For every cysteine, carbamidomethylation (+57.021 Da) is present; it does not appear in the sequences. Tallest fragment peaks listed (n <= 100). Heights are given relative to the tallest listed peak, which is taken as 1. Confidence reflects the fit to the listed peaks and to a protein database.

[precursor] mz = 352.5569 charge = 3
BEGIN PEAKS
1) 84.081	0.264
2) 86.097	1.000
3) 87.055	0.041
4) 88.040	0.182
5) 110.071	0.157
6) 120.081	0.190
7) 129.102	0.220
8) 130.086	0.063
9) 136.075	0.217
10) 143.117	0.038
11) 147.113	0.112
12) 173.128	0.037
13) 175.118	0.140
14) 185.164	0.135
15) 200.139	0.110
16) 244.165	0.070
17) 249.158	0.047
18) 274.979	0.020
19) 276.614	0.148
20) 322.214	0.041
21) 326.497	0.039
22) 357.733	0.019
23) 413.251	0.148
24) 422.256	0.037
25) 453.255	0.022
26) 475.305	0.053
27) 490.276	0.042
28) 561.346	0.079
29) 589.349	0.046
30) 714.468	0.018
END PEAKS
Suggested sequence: VIEAAGLKVR (prob. 0.90)
Calculated mass: 1054.6499 Da; Intensity explained: 48%; Backbone bonds with an ion: 4 of 9; From protein: Carbamoyl phosphate synthase large chain (carB, Q88DU6); Stretches of unproven order: V1-I2, A5-V9
Identified fragments: 86.097 is Imm-L/I, 84.081 is Imm-K-NH3, 413.251 is y8-H2O 2+, 175.118 is y1, 185.164 is a2, 322.214 is y6 2+, 422.256 is y8 2+, 357.733 is y7 2+, 714.468 is y7

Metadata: The sample analysed here came from Pseudomonas putida KT2440. Experimental condition: strain: PaW85 (KT2440 isogenic); material: whole cells; genotype: truA deletion; medium: M9 glucose + casamino acids; time: mid-log phase. Digested with trypsin. The peptides were measured on LTQ Orbitrap XL.